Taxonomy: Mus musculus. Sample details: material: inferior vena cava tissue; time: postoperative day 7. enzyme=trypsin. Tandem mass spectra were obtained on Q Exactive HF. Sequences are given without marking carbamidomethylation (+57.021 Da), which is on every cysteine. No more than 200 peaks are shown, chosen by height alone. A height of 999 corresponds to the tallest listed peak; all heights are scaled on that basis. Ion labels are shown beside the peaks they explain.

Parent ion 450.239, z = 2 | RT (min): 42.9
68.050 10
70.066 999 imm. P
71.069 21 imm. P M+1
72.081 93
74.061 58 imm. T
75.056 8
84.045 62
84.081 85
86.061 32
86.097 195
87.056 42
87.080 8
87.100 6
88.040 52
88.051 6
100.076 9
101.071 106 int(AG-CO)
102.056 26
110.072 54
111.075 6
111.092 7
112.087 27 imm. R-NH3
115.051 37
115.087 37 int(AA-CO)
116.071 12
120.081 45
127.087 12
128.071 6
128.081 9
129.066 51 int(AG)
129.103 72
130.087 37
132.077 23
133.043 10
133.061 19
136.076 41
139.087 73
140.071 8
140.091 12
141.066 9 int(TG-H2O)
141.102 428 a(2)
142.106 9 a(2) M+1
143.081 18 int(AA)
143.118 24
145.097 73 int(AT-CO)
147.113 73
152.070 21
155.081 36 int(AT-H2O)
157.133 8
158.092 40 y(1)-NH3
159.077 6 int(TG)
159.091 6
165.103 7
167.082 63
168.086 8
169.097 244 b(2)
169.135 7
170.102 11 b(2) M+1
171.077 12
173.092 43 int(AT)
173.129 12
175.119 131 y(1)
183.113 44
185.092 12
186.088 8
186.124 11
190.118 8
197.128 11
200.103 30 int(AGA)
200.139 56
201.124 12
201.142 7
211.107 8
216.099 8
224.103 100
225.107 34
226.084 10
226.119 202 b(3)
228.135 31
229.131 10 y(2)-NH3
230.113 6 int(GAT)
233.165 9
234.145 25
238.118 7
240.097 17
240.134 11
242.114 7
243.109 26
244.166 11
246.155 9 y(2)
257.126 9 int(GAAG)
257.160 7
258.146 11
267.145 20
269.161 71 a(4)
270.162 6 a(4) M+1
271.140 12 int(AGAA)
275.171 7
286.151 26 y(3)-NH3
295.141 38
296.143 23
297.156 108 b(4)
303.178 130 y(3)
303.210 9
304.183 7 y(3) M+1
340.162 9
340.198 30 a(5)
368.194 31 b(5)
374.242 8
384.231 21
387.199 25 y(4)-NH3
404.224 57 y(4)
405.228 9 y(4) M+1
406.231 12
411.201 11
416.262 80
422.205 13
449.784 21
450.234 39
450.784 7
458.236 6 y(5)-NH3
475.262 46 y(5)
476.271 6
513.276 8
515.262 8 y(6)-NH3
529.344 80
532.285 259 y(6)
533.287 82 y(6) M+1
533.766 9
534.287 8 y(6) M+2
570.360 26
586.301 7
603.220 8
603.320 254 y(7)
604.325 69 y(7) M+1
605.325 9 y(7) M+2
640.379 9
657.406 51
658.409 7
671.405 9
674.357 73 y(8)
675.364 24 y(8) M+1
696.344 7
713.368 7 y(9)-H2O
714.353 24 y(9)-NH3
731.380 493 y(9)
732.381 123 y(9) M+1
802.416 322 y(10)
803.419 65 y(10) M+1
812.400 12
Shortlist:
- PAGAAGATGAR	very high, 99%
Modified residues: none | Explained intensity: 68% | Cleavages seen: 10 of 10 | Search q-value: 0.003 | From protein: Collagen alpha-2(I) chain (Col1a2, Q01149) | Protein positions: 338-348 | Organism: Mus musculus | Measured neutral mass: 898.463 Da | Cleavage: one end was not made by the enzyme